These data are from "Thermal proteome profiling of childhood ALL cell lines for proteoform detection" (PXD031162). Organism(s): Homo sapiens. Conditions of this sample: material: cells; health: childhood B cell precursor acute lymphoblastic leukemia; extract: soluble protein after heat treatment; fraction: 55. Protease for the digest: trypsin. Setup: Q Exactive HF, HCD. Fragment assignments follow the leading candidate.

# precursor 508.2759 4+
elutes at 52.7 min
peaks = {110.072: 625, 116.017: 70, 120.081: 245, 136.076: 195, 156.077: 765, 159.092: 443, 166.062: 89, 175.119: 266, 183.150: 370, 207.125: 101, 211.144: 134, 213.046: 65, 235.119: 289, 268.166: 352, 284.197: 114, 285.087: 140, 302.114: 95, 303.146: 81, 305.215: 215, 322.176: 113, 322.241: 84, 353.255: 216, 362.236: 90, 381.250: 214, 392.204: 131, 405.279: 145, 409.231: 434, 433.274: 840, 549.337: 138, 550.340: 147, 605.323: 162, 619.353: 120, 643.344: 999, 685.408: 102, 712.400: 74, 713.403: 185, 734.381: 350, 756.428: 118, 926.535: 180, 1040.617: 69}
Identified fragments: y5 643.344 | b1 433.274 | imm. H 110.072 | imm. W 159.092 | y3 409.231 | int. PL-CO 183.150 | int. PLG 268.166 | b3 734.381 | int. PH 235.119 | y1 175.119 | intact tag 305.215 | int. PLGL 381.250 | y8 926.535 | a1 405.279 | int. PL 211.144 | y3-NH3 392.204 | b2 619.353 | y6 756.428 | int. LGL 284.197 | y5²⁺ 322.176 | int. PH-CO 207.125 | int. WD 302.114
Leading candidate: [+304.2071]-QWDC[+57.0215]PLGLIPHPHR [0.99]
Mods: a TMTpro tag on the N-terminus and carbamidomethylation on C4
Formula: C86[13C]7H141N25[15N]2O22S
Calculated monoisotopic mass: 2029.0641 Da
Precursor mass error: +5.1 ppm
Intensity explained: 69%
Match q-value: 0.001
Species: Homo sapiens
Observed mass: 2029.074 Da
Peptide ends: one end was not made by the enzyme
Residues the ladder does not order: C4-L6, G7-L8, P10-H11, P12-H13